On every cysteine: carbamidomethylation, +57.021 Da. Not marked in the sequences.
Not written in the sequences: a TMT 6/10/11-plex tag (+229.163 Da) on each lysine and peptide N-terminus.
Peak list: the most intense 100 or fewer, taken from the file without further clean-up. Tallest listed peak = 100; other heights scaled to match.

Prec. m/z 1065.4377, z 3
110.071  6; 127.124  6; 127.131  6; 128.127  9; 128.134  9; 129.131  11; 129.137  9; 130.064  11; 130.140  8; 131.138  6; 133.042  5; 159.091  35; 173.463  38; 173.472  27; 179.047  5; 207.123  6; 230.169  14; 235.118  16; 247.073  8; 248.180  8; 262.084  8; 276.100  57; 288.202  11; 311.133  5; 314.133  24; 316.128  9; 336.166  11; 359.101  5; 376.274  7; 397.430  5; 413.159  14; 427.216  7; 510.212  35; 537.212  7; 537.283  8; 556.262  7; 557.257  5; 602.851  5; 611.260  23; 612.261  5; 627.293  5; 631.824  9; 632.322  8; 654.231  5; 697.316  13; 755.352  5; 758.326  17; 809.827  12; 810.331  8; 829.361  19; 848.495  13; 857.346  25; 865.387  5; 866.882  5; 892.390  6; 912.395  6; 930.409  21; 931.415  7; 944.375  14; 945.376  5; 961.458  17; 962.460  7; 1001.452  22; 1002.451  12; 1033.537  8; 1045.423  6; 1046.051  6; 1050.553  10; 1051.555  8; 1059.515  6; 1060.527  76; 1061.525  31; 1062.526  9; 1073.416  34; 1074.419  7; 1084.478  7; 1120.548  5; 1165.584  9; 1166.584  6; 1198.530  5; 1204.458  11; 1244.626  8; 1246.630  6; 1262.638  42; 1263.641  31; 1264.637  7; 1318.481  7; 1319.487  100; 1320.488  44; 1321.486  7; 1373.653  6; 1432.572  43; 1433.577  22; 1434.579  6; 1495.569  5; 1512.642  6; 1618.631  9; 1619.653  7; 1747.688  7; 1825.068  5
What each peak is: 110.071: immonium H, 127.124: reporter, 127.131: reporter, 128.127: reporter, 128.134: reporter, 129.131: reporter, 129.137: reporter, 130.140: reporter, 131.138: reporter, 133.042: immonium C(cam), 159.091: immonium W, 179.047: y1, 207.123: internal PH-CO, 230.169: cleaved tag, 235.118: internal PH, 247.073: internal MD, 262.084: internal NM[+15.9949], 276.100: y2, 316.128: internal WE, 336.166: internal TPH, 413.159: y3, 510.212: y4, 537.283: b3, 611.260: y5, 612.261: y5 M+1, 697.316: b4, 758.326: y6, 829.361: y7, 857.346: b5, 912.395: y8-H2O, 930.409: y8, 931.415: y8 M+1, 944.375: b6, 945.376: b6 M+1, 1001.452: y9, 1002.451: y9 M+1, 1045.423: a7, 1073.416: b7, 1074.419: b7 M+1, 1084.478: y10-CH4SO, 1198.530: y11-CH4SO, 1204.458: b8, 1319.487: b9, 1320.488: b9 M+1, 1321.486: b9 M+2, 1432.572: b10, 1433.577: b10 M+1, 1434.579: b10 M+2, 1512.642: y14-CH4SO, 1618.631: b11, 1747.688: b12
Shortlist:
* YGSCCSEMDIWEANNM[+15.9949]ATAFTPHPC [very strong, 99%]
Formula: C131[13C]4H197N34[15N]O45S5; Calculated mass: 3193.2911 Da; Mass error: +0.1 ppm; Backbone bonds with an ion: 19 of 24; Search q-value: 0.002; From protein: Glucanase (CTHT_0031000, G0S477); Location: 225-249; Neutral mass: 3193.291 Da; Peptide ends: one end was not made by the enzyme; Order taken from the database: Y1-S3, A13-M16

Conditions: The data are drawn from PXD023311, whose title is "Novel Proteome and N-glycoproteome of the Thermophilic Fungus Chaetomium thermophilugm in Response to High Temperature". Species of origin: Thermochaetoides thermophila. Protein digestion was performed with trypsin. MS2 spectra: HCD, acquired on Q Exactive Plus.